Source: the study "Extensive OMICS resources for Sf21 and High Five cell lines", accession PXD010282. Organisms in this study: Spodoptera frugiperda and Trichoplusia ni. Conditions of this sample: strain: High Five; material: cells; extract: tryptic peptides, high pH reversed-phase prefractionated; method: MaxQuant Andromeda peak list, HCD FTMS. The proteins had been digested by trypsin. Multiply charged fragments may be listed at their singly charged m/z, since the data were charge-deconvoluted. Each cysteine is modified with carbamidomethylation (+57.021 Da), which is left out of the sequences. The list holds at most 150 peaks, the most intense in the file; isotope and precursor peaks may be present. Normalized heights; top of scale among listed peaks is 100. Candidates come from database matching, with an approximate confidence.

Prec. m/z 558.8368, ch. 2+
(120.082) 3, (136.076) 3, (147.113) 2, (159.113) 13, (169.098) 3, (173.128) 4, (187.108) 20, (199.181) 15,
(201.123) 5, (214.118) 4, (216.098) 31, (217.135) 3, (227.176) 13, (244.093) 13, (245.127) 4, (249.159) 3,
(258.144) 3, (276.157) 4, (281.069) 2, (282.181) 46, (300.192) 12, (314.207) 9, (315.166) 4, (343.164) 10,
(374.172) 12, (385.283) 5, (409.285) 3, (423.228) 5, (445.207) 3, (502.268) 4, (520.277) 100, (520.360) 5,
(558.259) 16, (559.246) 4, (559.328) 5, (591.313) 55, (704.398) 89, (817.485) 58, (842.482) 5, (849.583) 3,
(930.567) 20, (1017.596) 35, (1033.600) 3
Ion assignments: 147.113 (y1 +K) | 276.157 (y2 +E) | 423.228 (y3 +F) | 520.277 (y4 +P) | 591.313 (y5 +A) | 704.398 (y6 +L) | 817.485 (y7 +L) | 930.567 (y8 +L) | 1017.596 (y9 +S) | 187.108 (b2 +VS) | 300.192 (b3 +L) | 258.144 (y2-H2O) | 502.268 (y4-H2O) | 169.098 (b2-H2O) | 282.181 (b3-H2O) | 159.113 (a2) | 173.128 (int SL-CO) | 199.181 (int LL-CO) | 201.123 (int SL) | 217.135 (int PF-CO) | 227.176 (int LL) | 245.127 (int PF) | 314.207 (int SLL) | 374.172 (int PFE) | 445.207 (int APFE) | 120.082 (imm F)
Candidate: VSLLLAPFEK
Est. probability: 0.99
PTMs: none; Formula: C54H89N11O14; Bond coverage: 9 of 9; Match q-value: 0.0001; Precursor neutral mass: 1115.659 Da; Order not shown by the fragments: none